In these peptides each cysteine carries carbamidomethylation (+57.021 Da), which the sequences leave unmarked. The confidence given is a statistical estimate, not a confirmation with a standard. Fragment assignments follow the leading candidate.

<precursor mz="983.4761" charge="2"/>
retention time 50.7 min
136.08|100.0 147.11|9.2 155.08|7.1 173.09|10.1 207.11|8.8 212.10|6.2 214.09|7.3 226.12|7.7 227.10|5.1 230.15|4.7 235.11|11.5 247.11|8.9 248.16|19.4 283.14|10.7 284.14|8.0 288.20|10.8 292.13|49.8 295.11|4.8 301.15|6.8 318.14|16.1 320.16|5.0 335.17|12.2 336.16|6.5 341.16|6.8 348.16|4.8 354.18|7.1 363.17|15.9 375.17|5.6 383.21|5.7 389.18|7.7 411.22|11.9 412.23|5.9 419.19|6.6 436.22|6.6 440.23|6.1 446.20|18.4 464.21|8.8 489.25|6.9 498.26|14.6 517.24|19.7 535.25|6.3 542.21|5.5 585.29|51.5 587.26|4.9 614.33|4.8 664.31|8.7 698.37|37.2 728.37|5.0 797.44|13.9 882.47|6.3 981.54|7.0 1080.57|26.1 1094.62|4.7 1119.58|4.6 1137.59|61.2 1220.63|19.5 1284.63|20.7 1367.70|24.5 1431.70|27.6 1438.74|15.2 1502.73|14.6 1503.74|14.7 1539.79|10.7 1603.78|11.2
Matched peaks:
147.11 → y1 +K
248.16 → y2 +T
411.22 → y3 +Y
498.26 → y4 +S
585.29 → y5 +S
698.37 → y6 +I
797.44 → y7 +V
1080.57 → y9 +PW
1137.59 → y10 +G
1284.63 → y11 +M[+15.9949]
1431.70 → y12 +F
1502.73 → y13 +A
1603.78 → y14 +T
292.13 → b3 +GAY
363.17 → b4 +A
464.21 → b5 +T
535.25 → b6 +A
230.15 → y2-H2O
1119.58 → y10-H2O
1220.63 → y11-CH4SO
1367.70 → y12-CH4SO
1438.74 → y13-CH4SO
1539.79 → y14-CH4SO
446.20 → b5-H2O
517.24 → b6-H2O
664.31 → b7-H2O
335.17 → a4
436.22 → a5
155.08 → internal GP
173.09 → internal AT
207.11 → internal AY-CO
235.11 → internal AY
284.14 → internal PW
295.11 → internal FM[+15.9949]
318.14 → internal YAT-H2O
320.16 → internal TAF
336.16 → internal YAT
341.16 → internal GPW
383.21 → internal PWV
440.23 → internal GPWV
136.08 → imm(Y)
1503.74 → y13 13C
Likeliest peptide: GAYATAFM[+15.9949]GPWVISSYTK - very high, 99%
Elemental formula: C92H132N20O26S | Calculated mass: 1964.9342 Da | Mass error: +1.7 ppm | Bond coverage: 14 of 17 | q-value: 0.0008 | Protein: Extracellular solute-binding protein family 1 (Cthe_1020, A3DE73) | Protein's organism: Acetivibrio thermocellus | Specificity: one end was not made by the enzyme | Residues whose order the peaks leave open: G1-Y3, P10-W11

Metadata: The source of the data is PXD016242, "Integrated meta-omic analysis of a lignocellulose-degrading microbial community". Sample conditions: organism: SEM1b microbial consortium (Ruminiclostridium thermocellum, Coprothermobacter proteolyticus, Methanothermobacter thermautotrophicus and others); material: cells from culture; medium: spruce cellulose medium; time: 23 h. Enzyme: trypsin. Acquisition: HCD on Q Exactive.